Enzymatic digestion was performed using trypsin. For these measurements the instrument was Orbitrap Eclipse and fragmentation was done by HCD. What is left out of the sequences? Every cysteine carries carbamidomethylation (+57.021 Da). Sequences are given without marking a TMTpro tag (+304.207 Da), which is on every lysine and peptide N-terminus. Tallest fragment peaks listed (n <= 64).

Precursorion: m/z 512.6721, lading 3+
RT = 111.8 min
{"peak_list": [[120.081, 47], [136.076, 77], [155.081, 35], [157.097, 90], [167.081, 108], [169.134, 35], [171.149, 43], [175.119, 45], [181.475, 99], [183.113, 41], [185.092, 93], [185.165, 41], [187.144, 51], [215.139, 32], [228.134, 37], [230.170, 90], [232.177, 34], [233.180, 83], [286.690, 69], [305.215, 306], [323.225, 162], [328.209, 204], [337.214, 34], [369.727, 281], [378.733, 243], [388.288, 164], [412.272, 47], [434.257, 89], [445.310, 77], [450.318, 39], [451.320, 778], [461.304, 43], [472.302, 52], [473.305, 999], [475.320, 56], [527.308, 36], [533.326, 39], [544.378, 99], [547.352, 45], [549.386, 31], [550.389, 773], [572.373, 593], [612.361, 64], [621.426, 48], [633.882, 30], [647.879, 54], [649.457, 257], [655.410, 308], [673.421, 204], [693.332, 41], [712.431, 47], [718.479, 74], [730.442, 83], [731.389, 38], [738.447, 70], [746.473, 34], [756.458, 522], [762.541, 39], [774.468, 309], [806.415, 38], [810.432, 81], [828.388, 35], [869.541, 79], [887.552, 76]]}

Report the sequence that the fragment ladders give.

The precursor at m/z 512.6721 with charge 3+ has a neutral mass of 1534.994 Da.

The y-ion series, read from the C-terminus, with a start of 19.018 (water plus a proton):
y1 451.320: +432.302 = K(+304.21)
y2 550.389: +99.069 = V
y3 649.457: +99.068 = V
y4 762.541: +113.084 = L/I
End of the y ladder to MH+: 773.46 = a gap, not read here

The b series is read from the N-terminus and starts from a proton (1.007):
b2 473.305: +472.298 = tentatively A + P, after taking off the terminal +304.21, order unknown
b3 572.373: +99.068 = V
b4 673.421: +101.048 = T
b5 774.468: +101.047 = T
b6 887.552: +113.084 = L/I
Delta mass, final b ion to full peptide (MH+ minus water): 630.44 = a gap, not read here

That gives {472.298}VTTLVVK; these steps do not settle the rest. Leu and Ile weigh the same, so both are written L.

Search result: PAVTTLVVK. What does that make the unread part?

472.298: (tmtpro)-PA, 472.297 by calculation
The peptide's calculated mass is 1534.994 Da.

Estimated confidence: 99%
Ions assigned: {"187.144": "int. TL-CO", "215.139": "int. TL", "305.215": "intact tag", "445.310": "a2", "451.320": "y1", "473.305": "b2", "544.378": "a3", "550.389": "y2", "572.373": "b3", "649.457": "y3", "655.410": "b4-H2O", "673.421": "b4", "746.473": "a5", "756.458": "b5-H2O", "762.541": "y4", "774.468": "b5", "869.541": "b6-H2O", "887.552": "b6"}